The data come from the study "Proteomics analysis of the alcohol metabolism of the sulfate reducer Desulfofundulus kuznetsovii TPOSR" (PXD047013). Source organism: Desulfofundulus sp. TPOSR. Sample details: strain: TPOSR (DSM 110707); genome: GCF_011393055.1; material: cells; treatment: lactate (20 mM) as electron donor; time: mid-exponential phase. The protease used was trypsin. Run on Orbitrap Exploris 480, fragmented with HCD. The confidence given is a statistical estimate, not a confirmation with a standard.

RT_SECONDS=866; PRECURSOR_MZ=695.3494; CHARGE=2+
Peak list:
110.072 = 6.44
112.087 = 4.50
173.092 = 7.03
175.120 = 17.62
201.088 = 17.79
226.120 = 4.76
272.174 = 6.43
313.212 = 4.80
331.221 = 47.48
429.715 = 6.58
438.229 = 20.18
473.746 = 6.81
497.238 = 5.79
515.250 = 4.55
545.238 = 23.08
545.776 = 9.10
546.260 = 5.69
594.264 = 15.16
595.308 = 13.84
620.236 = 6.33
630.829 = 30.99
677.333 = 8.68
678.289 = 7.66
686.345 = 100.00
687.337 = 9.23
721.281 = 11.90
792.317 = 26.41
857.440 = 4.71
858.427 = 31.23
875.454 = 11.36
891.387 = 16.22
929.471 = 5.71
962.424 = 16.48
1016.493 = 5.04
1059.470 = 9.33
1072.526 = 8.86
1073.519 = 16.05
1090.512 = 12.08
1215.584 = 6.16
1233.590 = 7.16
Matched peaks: y_1 +R = 175.12; y_2 +R = 331.22; y_7 = 875.45; y_7++ = 438.23; y_8++ +A = 473.75; y_10++ +GS = 545.78; y_11++ +V = 595.31; y_12++ +A = 630.83; b_2 +EA = 201.09; b_6 = 515.25; b_11 = 1059.47; b_12 +R = 1215.58; y_2-H2O = 313.21; y_7-H2O = 857.44; y_7-NH3 = 858.43; y_7-NH3++ = 429.72; y_8-NH3 = 929.47; y_9-NH3 = 1016.49; y_10-H2O = 1072.53; y_10-NH3 = 1073.52; b_6-H2O = 497.24; a_2 = 173.09; p-H2O++ = 686.35; int. PQ = 226.12; int. PQFGD = 545.24; imm. R-NH3 = 112.09
ID: EAVGSAPQFGDRR, 0.99
Mods: none; Chemical formula: C58H92N20O20; Calculated monoisotopic mass: 1388.6797 Da; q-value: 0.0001